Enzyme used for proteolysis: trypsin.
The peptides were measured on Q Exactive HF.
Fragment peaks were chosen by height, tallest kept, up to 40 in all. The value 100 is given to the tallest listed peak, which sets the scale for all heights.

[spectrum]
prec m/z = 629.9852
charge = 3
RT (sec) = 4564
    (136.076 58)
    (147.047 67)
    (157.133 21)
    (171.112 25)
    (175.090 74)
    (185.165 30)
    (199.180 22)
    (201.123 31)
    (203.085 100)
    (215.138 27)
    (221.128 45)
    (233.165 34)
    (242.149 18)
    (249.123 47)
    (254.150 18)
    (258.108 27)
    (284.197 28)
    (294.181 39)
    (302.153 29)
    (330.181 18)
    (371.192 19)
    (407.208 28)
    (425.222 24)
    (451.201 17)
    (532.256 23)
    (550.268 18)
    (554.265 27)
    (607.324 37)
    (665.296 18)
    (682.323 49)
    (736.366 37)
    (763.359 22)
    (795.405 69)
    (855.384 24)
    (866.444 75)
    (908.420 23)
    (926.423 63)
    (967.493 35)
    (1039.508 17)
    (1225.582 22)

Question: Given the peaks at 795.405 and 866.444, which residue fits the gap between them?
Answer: The match is alanine (A): gap 71.039, residue mass 71.037.

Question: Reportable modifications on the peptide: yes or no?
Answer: No.

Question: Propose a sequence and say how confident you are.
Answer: MAVTFIGNSTAIQEMFK, near certain

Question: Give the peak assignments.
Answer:
  203.09 b2+
  866.44 y7+
  175.09 a2+
  795.41 y6+
  682.32 y5+
  249.12 int. TF
  221.13 int. TF-CO
  294.18 y2+
  967.49 y8+
  201.12 int. VT
  302.15 b3+
  407.21 y3-H2O+
  554.27 y4+
  258.11 int. QE
  171.11 int. AV
  425.22 y3+
  532.26 b5-H2O+
  1225.58 y11+
  371.19 int. IQE
  242.15 int. IQ
  550.27 b5+
  665.30 y5-NH3+

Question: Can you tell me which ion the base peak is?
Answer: m/z 203.085, ion b2+, the first 2 residues (MA), charge 1+.

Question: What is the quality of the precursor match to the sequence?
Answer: The m/z should be 629.9830 in theory, so the error is +3.6 ppm.